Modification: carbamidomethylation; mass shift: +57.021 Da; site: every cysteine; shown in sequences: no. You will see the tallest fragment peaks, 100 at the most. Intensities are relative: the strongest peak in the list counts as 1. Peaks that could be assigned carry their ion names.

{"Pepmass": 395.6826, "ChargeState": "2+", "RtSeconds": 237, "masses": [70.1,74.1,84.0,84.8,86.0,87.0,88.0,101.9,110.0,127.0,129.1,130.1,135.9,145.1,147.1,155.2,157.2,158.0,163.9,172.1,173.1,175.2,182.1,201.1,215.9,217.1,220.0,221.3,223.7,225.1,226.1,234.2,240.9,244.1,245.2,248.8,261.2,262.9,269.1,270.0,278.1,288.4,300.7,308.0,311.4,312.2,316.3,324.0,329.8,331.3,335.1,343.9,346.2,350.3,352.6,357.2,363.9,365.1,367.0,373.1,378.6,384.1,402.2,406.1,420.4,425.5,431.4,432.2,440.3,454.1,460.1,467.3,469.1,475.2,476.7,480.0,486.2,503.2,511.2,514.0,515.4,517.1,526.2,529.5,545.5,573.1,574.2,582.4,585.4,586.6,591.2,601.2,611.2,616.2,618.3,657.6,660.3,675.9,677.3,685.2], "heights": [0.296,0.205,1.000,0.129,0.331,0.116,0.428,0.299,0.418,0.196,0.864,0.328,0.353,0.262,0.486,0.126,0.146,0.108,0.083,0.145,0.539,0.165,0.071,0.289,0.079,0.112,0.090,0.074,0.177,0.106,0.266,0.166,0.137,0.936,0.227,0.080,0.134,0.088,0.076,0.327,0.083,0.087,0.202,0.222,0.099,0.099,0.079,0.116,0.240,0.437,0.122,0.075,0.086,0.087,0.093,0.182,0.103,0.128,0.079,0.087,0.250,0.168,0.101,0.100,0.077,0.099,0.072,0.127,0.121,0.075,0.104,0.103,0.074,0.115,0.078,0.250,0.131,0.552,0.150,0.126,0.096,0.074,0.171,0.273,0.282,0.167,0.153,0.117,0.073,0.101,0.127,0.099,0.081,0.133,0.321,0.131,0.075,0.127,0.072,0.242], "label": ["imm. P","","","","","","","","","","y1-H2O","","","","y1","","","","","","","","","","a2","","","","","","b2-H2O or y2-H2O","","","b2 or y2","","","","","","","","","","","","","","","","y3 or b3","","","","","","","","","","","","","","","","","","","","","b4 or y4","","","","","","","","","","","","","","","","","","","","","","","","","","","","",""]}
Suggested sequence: QDSESPK
Probability correct: 85%
Alternative assignments: anything else - 15%
Molecular formula: C31H51N9O15
Mass error: +0.2 ppm
Matched intensity: 18%
Cleavages seen: 1 of 6
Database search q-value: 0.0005
From protein: Zinc finger protein 800 (ZNF800, Q2TB10)
Species: Homo sapiens
Measured neutral mass: 789.351 Da
Order not shown by the fragments: Q1-P6

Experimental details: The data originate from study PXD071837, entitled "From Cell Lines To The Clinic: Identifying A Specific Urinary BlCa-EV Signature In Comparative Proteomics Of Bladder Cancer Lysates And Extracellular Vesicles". The sample analysed here came from Homo sapiens. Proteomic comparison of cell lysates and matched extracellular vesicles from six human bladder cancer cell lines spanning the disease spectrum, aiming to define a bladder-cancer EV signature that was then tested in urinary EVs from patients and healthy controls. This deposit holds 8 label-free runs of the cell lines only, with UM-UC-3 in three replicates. The enzyme used for digestion was trypsin. Precursors were fragmented using HCD; instrument: Orbitrap Eclipse. Fragments were measured at unit resolution, so match them within 0.5 m/z.